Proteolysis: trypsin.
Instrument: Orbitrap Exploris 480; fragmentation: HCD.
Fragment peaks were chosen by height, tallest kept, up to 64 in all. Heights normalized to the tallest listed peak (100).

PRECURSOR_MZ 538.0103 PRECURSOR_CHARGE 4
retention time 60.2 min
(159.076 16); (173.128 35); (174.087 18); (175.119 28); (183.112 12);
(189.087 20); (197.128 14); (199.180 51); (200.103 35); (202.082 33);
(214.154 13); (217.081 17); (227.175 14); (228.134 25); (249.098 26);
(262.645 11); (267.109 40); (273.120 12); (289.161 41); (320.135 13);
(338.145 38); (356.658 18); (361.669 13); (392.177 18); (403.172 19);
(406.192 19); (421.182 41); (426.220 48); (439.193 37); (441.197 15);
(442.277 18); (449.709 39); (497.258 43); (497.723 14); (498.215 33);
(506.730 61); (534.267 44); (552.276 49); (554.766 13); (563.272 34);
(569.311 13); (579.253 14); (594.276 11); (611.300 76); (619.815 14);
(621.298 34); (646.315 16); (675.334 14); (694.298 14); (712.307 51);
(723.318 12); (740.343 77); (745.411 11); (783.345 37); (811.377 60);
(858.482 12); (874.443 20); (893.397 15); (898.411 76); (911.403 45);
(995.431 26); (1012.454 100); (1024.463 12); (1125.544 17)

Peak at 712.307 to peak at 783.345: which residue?
The interval measures 71.038 and matches alanine (A), residue mass 71.037.

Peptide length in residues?
Residues: 19.

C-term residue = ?
Arginine (R).

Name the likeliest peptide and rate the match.
EHATLC(cam)AQLINSAENAHNR
ID confidence: confident, 99%

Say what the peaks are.
175.119 → y1 +R
289.161 → y2 +N
426.220 → y3 +H
497.258 → y4 +A
611.300 → y5 +N
740.343 → y6 +E
811.377 → y7 +A
406.192 → y7++
898.411 → y8 +S
449.709 → y8++
1012.454 → y9 +N
506.730 → y9++
1125.544 → y10 +I
563.272 → y10++
619.815 → y11++ +L
267.109 → b2 +EH
338.145 → b3 +A
439.193 → b4 +T
552.276 → b5 +L
712.307 → b6 +C(cam)
356.658 → b6++
783.345 → b7 +A
392.177 → b7++
911.403 → b8 +Q
594.276 → y5-NH3
723.318 → y6-NH3
361.669 → y6-H2O++
441.197 → y8-NH3++
995.431 → y9-NH3
497.723 → y9-H2O++
498.215 → y9-NH3++
675.334 → y12-NH3++
249.098 → b2-H2O
320.135 → b3-H2O
421.182 → b4-H2O
534.267 → b5-H2O
694.298 → b6-H2O
893.397 → b8-H2O
159.076 → SA internal
174.087 → NS-CO internal
199.180 → LI-CO internal
200.103 → AQ internal
202.082 → NS internal
227.175 → LI internal
228.134 → IN internal
273.120 → NSA internal

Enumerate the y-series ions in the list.
y1, y2, y3, y4, y5, y6, y7, y8, y9, y10 and y11.